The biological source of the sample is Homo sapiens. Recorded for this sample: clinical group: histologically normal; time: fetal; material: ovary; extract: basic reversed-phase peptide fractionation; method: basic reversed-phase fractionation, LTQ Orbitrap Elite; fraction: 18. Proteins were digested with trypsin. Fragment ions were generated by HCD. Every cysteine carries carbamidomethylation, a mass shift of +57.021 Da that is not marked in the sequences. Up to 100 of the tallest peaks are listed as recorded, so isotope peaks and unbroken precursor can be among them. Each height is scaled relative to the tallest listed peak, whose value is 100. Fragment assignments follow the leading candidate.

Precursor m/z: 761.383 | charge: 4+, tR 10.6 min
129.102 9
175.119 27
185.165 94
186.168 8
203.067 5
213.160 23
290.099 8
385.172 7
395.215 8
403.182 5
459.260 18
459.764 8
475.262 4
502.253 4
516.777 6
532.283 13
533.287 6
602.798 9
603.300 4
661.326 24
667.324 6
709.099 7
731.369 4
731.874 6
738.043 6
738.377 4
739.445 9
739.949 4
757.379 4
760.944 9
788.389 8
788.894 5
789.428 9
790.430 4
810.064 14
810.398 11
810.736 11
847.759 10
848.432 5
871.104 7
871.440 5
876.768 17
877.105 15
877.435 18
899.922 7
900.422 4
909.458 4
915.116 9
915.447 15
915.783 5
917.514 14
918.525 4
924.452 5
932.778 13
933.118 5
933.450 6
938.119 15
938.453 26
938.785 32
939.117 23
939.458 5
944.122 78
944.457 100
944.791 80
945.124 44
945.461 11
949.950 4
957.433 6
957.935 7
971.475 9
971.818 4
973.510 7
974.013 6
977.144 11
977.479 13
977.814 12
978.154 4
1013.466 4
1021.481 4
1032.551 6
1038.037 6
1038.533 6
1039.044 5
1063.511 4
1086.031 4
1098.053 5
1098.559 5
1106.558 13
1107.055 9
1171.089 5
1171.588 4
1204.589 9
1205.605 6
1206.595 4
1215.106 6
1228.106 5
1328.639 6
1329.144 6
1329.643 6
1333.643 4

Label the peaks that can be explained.
y1	175.119
y4	475.262
y5	532.283
y6	661.326
y7	789.428
y7^2	395.215
y8	917.514
y8^2	459.260
y9	1032.551
y9^2	516.777
y11	1204.589
y11^2	602.798
y12	1333.643
y12^2	667.324
y13^2	731.369
y14^2	788.389
y16^2	909.458
y17^2	973.510
y18^2	1038.037
y19^2	1106.558
y19^3	738.043
y20^2	1171.089
y21^3	810.064
y22^3	847.759
y23^3	876.768
y24^3	915.116
y25^3	944.122
y26^3	977.144
b2	213.160
b5	502.253
b19^2	1063.511
y19-NH3^2	1098.053
a2	185.165
internal SD	203.067
internal SDS	290.099
internal SDSL	403.182
a2 iso1	186.168
y8^2 iso1	459.764
y5 iso1	533.287
y11^2 iso1	603.300
y13^2 iso1	731.874
y19^3 iso1	738.377
y14^2 iso1	788.894
y7 iso1	790.430
y21^3 iso1	810.398
y21^3 iso2	810.736
y23^3 iso1	877.105
y23^3 iso2	877.435
y24^3 iso1	915.447
y24^3 iso2	915.783
y8 iso1	918.525
y25^3 iso1	944.457
y25^3 iso2	944.791
y25^3 iso3	945.124
y17^2 iso1	974.013
y26^3 iso1	977.479
y26^3 iso2	977.814
y26^3 iso3	978.154
y18^2 iso1	1038.533
y19-NH3^2 iso1	1098.559
y19^2 iso1	1107.055
y20^2 iso1	1171.588

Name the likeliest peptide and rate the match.
LVSDSLSEHEKNKNKEGDDKKEGGKDR
Confidence: firm, 99%